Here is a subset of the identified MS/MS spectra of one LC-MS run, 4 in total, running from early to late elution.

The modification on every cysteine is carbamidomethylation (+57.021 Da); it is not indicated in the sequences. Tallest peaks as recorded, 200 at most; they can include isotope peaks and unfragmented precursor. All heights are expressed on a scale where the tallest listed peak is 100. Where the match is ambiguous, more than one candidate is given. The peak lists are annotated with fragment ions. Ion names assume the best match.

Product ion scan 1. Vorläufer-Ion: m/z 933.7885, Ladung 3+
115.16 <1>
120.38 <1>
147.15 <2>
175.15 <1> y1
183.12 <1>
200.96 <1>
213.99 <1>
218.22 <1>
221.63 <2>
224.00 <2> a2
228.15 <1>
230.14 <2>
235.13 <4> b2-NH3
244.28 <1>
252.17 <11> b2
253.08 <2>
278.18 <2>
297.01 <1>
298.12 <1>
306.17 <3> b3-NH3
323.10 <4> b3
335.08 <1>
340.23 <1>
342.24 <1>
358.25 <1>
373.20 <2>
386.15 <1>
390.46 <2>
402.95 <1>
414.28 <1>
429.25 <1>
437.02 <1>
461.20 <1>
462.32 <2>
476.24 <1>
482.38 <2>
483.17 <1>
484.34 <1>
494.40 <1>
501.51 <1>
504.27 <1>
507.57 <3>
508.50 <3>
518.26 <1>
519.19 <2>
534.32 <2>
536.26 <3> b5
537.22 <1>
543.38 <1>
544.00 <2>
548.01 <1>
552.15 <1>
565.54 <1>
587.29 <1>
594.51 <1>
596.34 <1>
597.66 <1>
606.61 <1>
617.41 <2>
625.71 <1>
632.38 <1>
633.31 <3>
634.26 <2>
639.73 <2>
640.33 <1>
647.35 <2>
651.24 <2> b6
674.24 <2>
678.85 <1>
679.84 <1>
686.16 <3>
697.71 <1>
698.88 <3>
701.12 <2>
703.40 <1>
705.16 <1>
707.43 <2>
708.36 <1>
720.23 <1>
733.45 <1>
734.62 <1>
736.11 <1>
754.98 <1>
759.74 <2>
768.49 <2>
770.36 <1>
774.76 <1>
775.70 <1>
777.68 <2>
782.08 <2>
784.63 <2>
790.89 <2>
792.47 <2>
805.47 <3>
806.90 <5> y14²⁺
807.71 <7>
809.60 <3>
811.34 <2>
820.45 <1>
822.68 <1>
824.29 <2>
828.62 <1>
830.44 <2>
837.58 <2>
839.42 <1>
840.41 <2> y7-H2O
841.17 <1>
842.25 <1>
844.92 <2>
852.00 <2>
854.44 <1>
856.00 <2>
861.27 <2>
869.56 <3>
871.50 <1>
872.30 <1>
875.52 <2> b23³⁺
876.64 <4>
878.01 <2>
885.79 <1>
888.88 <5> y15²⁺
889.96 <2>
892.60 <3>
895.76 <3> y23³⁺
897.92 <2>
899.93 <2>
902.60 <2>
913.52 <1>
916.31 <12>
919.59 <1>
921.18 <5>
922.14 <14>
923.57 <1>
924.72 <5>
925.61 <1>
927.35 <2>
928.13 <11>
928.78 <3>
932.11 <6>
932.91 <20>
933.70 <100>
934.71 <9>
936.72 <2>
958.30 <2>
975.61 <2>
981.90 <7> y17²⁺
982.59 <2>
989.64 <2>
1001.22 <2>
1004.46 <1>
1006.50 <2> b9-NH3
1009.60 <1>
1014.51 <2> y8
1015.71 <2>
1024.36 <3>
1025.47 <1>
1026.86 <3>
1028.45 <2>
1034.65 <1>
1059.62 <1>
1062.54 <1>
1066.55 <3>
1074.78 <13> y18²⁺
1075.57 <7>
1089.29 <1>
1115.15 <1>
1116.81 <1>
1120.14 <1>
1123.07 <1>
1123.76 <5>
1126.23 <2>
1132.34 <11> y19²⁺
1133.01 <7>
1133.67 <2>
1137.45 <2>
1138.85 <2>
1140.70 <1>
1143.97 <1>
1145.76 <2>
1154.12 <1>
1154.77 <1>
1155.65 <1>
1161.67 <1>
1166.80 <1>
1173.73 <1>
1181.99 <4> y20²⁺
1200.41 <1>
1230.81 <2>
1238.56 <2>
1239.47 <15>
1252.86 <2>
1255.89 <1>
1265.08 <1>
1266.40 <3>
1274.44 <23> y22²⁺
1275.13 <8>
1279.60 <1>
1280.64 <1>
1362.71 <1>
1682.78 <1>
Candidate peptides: {"NHANVDWVSYPGLESDRYHALAQR via the M+1 peak": "high, 90%"}
Species: Methylorubrum extorquens

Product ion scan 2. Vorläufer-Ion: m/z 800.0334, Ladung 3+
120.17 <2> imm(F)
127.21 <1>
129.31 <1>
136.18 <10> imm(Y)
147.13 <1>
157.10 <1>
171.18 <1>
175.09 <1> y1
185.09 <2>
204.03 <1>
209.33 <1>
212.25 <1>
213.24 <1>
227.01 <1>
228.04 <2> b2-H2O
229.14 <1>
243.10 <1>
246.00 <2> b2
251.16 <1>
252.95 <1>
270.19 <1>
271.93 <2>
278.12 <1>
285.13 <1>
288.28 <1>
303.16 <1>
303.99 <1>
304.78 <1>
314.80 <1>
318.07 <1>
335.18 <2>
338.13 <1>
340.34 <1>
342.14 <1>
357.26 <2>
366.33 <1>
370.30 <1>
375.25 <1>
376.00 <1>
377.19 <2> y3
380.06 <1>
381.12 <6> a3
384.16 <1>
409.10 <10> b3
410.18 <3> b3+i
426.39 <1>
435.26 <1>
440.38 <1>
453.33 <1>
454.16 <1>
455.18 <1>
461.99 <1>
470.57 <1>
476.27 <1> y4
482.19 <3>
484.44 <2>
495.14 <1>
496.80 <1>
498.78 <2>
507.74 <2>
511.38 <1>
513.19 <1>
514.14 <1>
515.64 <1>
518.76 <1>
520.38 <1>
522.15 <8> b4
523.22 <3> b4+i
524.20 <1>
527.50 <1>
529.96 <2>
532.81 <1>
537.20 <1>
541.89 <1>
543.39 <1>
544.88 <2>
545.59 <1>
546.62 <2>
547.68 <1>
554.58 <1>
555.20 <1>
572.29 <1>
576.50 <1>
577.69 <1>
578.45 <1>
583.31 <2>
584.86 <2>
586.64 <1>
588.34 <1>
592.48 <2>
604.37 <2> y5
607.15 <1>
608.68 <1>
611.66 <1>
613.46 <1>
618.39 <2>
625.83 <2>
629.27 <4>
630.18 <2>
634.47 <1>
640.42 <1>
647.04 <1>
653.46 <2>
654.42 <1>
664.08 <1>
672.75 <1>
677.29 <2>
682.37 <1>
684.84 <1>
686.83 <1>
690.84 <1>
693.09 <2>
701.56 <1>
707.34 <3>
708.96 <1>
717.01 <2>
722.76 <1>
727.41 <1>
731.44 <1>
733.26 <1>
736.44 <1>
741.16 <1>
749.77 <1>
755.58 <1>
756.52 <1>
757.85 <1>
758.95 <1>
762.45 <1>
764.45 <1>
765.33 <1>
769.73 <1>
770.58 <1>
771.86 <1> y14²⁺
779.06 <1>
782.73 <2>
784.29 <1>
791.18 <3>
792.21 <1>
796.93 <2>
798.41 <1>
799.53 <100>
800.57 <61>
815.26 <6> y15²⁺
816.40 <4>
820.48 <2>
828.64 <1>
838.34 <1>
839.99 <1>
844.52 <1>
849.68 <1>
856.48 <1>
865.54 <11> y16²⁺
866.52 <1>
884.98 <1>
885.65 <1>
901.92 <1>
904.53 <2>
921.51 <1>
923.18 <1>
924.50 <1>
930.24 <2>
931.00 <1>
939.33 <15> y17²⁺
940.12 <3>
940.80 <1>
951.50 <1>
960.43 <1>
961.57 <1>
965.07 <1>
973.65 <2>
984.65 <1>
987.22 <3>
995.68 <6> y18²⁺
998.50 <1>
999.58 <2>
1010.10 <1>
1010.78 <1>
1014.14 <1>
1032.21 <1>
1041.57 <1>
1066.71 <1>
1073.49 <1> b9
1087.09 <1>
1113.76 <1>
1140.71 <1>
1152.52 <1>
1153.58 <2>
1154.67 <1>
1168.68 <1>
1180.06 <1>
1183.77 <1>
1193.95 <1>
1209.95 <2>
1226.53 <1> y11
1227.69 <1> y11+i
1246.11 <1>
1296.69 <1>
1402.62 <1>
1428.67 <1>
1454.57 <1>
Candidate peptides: {"(+43.01)-SDYLFTSESVSEGHPDKVSDR": "high, 90%"}
Species: Methylorubrum extorquens

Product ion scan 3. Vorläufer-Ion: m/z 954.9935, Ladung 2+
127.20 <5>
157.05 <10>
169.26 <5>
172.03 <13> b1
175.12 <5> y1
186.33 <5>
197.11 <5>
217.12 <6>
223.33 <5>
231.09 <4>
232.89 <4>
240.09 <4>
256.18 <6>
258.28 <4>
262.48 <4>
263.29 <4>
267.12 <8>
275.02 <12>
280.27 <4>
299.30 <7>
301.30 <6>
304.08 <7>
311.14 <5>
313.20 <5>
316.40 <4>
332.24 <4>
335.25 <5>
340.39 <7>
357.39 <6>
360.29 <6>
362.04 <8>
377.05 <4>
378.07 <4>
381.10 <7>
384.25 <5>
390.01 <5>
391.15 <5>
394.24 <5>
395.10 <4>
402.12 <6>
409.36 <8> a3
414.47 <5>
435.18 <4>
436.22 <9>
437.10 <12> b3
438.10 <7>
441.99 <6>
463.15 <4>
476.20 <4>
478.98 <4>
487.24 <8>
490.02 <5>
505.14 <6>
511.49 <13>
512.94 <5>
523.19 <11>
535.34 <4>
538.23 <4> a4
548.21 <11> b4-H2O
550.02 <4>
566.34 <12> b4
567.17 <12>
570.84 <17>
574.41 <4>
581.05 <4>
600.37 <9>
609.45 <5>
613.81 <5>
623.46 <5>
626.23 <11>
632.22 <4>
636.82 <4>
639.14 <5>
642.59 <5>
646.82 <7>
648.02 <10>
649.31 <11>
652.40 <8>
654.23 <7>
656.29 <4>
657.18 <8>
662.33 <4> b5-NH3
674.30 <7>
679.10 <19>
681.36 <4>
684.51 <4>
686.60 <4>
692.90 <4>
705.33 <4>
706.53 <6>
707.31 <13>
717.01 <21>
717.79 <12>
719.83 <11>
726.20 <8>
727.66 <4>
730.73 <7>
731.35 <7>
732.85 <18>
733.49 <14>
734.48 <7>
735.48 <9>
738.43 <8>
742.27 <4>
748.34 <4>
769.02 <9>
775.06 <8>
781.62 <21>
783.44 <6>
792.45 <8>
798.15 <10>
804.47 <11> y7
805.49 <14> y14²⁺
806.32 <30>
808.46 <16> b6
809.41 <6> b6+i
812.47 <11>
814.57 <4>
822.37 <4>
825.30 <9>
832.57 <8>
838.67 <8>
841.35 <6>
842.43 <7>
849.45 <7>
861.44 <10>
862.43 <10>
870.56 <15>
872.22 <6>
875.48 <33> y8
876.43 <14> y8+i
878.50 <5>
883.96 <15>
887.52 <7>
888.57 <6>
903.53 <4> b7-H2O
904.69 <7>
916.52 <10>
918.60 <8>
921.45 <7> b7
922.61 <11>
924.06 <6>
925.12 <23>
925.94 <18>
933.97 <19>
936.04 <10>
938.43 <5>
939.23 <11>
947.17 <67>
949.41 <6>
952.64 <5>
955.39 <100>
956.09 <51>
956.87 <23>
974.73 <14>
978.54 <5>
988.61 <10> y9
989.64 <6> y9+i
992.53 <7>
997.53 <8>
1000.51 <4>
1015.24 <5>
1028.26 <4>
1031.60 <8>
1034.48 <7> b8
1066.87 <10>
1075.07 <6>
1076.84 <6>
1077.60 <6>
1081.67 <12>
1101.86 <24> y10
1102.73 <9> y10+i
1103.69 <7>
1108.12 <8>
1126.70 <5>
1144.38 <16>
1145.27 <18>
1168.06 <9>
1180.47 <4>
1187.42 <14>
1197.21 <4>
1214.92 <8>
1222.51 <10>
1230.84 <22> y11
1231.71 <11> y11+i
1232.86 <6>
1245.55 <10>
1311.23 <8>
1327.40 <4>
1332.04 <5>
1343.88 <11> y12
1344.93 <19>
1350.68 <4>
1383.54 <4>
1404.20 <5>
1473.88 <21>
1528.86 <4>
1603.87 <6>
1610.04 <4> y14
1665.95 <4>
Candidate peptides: {"(+43.01)-QQHEIELIASENIVSR": "high, 90%"}
Species: Methylorubrum extorquens

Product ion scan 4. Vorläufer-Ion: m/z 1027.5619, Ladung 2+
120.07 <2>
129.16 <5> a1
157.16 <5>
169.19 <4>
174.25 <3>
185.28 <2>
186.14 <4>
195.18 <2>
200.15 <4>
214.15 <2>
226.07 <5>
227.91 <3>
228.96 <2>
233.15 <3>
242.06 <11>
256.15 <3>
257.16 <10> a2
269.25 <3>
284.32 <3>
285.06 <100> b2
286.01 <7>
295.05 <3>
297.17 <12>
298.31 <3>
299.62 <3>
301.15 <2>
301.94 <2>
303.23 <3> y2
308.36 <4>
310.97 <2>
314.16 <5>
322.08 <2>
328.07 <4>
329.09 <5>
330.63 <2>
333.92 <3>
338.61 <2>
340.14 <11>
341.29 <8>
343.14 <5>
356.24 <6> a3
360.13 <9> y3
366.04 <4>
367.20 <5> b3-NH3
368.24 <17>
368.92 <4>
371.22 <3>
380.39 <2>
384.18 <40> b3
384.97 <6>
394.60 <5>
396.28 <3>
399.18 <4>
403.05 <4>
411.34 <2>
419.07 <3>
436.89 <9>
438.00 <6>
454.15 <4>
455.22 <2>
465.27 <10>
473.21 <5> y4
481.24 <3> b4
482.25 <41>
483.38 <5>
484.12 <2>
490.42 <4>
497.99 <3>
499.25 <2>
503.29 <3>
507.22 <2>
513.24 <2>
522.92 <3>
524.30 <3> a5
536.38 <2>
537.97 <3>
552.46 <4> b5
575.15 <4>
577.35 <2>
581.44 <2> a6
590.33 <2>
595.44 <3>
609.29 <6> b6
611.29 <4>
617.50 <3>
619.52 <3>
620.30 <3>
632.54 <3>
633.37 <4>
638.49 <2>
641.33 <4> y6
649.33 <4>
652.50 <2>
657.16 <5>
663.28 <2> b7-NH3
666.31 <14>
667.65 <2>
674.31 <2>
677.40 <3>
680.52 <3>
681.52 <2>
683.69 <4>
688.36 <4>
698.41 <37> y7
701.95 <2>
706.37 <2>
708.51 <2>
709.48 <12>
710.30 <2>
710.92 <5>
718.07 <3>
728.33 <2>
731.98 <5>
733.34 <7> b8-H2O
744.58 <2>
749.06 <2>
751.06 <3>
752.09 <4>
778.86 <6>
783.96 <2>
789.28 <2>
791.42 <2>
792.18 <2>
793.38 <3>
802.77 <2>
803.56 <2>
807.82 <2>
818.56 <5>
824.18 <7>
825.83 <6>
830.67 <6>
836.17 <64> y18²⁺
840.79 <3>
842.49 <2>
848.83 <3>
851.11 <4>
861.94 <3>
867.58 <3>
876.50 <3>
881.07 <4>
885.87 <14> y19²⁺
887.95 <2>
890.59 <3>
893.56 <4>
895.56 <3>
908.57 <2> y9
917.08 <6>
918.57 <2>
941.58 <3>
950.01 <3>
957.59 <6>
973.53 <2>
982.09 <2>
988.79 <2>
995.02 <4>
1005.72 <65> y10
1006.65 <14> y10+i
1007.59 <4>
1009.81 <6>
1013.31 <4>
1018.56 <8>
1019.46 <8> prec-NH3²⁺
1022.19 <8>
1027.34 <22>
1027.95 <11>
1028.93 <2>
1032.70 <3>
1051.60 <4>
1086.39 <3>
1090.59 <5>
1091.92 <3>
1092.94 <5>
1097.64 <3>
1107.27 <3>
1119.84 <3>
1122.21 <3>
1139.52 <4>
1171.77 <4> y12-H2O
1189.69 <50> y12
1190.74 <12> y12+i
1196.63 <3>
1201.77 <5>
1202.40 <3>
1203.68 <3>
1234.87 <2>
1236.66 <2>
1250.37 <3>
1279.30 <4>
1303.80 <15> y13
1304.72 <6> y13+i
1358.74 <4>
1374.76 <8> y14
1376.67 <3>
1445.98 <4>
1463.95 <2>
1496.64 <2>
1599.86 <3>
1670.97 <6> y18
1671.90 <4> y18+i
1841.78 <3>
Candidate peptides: {"(+43.01)-LQVPAGAANPSPPIGPALGQR": "high, 90%"}
Species: Methylorubrum extorquens

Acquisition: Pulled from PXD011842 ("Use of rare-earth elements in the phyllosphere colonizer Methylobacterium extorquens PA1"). Source species: Methylorubrum extorquens PA1. The sample: strain: PA1; material: bacterial cells. Enzyme used for proteolysis: trypsin. These are HCD spectra acquired on Orbitrap Fusion. Low-resolution MS/MS; allow 0.5 m/z on fragment masses.